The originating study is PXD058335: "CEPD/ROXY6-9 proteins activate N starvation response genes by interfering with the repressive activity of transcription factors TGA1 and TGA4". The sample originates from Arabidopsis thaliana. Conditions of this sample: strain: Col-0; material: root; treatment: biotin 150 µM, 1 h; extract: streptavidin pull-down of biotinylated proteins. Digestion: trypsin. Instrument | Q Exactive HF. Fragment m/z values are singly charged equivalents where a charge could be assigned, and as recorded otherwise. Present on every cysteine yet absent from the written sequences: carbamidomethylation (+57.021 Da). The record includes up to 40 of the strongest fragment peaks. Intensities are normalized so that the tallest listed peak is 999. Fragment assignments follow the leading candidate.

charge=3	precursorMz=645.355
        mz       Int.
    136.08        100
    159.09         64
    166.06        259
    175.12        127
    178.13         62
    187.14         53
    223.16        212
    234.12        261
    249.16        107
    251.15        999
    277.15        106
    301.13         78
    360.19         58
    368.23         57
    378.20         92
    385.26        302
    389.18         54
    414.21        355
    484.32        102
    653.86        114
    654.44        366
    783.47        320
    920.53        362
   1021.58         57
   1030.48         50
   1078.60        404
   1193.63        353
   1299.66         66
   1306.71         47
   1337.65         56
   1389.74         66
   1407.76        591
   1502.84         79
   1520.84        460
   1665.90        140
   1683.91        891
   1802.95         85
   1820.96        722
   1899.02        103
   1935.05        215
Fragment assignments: [(175.12, "y1 +R"), (385.26, "y3 +PL"), (484.32, "y4 +V"), (654.44, "y6 +GL"), (783.47, "y7 +E"), (920.53, "y8 +H"), (1021.58, "y9 +T"), (1078.60, "y10 +G"), (1193.63, "y11 +D"), (1306.71, "y12 +I"), (653.86, "y12^2"), (1407.76, "y13 +T"), (1520.84, "y14 +L"), (1683.91, "y15 +Y"), (1820.96, "y16 +H"), (251.15, "b2 +LH"), (414.21, "b3 +Y"), (1337.65, "b12"), (368.23, "y3-NH3"), (1389.74, "y13-H2O"), (1502.84, "y14-H2O"), (1665.90, "y15-H2O"), (1802.95, "y16-H2O"), (223.16, "a2"), (249.16, "internal-YL-CO"), (277.15, "internal-YL"), (301.13, "internal-HY"), (360.19, "internal-YLT-H2O"), (378.20, "internal-YLT"), (136.08, "Imm-Y")]
Best candidate: LHYLTIDGTHEGLVPLR
Est. probability: 0.99
Not ruled out: -
Mods: none | Calculated mass: 1933.0421 Da | Explained intensity: 87% | Bonds covered: 15 of 16 | Stretches of unproven order: P15-L16